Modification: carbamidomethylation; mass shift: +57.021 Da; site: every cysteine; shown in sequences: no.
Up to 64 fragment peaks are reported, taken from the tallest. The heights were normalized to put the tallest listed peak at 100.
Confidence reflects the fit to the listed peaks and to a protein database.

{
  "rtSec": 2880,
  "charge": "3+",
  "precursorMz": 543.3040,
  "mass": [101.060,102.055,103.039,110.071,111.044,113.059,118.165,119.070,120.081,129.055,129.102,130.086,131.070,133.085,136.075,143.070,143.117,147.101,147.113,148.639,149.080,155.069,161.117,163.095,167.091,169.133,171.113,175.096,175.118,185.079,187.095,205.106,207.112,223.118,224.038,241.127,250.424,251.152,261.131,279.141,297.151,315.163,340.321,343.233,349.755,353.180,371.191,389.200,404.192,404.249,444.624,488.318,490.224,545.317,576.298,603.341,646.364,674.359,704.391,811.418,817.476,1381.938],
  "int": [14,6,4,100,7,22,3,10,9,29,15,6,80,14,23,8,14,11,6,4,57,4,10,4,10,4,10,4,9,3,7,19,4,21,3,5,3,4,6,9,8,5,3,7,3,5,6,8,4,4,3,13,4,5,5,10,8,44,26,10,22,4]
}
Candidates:
1. GRAFLEHLTDLSIR - 99%
PTMs: none | Calculated mass: 1626.8842 Da | Precursor error: +3.7 ppm | Intensity explained: 33% | Backbone bonds with an ion: 7 of 13 | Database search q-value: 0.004 | Protein match: Stabilin-2 (STAB2, Q8WWQ8) | Species: Homo sapiens | Neutral mass: 1626.890 Da | Order not fixed by the main ion series: G1-L5, L11-I13
Fragment matches: 110.071 (imm H), 674.359 (b6+), 704.391 (y6+), 817.476 (y7+), 488.318 (y4+), 811.418 (b7+), 603.341 (y5+), 175.118 (y1+), 120.081 (imm F), 646.364 (a6+), 102.055 (imm E), 545.317 (b5+)

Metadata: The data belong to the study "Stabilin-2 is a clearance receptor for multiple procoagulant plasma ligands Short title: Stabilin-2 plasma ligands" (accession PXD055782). The origin of the sample is Homo sapiens. Experimental condition: material: cultured cells incubated with human plasma; treatment: human plasma and biotin (TurboID proximity labeling); extract: streptavidin pull-down of biotinylated proteins. The proteins underwent trypsin digestion. Spectra from Q Exactive, fragmentation method HCD.